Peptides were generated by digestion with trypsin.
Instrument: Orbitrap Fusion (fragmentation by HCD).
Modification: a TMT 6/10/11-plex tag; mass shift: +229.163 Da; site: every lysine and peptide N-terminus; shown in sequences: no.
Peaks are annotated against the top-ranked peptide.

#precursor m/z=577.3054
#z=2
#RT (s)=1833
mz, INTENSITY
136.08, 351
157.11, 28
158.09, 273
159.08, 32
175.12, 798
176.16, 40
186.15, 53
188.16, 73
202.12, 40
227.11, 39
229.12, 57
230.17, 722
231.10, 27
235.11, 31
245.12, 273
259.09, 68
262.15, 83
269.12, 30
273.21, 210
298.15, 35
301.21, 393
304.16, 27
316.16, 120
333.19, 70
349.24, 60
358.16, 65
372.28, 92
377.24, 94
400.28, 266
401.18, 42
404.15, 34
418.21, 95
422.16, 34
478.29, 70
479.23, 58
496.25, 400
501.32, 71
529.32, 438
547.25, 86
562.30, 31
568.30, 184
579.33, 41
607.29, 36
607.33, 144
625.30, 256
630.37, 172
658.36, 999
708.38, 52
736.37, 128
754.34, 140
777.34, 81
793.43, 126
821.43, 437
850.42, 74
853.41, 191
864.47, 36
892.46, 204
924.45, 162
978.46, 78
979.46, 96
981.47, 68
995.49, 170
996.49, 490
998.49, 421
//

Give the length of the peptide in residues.
The peptide is 8 residues long.

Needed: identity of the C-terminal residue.
R = arginine.

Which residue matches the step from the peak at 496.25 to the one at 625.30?
Gap of 129.05 observed, consistent with residue mass 129.04 for glutamate (E).

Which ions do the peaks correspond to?
y1+ 175.12, y2+ 262.15, y3+ 333.19, y4+ 496.25, y5+ 625.30, y6+ 754.34, y7+ 853.41, b1+ 301.21, b2+ 400.28, b3+ 529.32, b4+ 658.36, b5+ 821.43, b6+ 892.46, y1-H2O+ 157.11, y1-NH3+ 158.09, y2-NH3+ 245.12, y3-NH3+ 316.16, y4-NH3+ 479.23, y5-H2O+ 607.29, y7-H2O++ 418.21, a1+ 273.21, a2+ 372.28, a3+ 501.32, a4+ 630.37, a5+ 793.43, a6+ 864.47, precursor-H2O++ 568.30, AS internal 159.08, VE internal 229.12, EE-CO internal 231.10, YA internal 235.11, EE internal 259.09, VEE internal 358.16, EEY-H2O internal 404.15, EEY internal 422.16, imm. Y 136.08, tag ion 230.17

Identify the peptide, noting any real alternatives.
AVEEYASR
Assignment confidence: very high
Another precursor seems to contribute: FTEENER (2+, m/z 577.29): y2+ 304.16, b2+ 478.29, y4+ 547.25, b3+ 607.33, b4+ 736.37, y6+ 777.34, b5+ 850.42, b6+ 979.46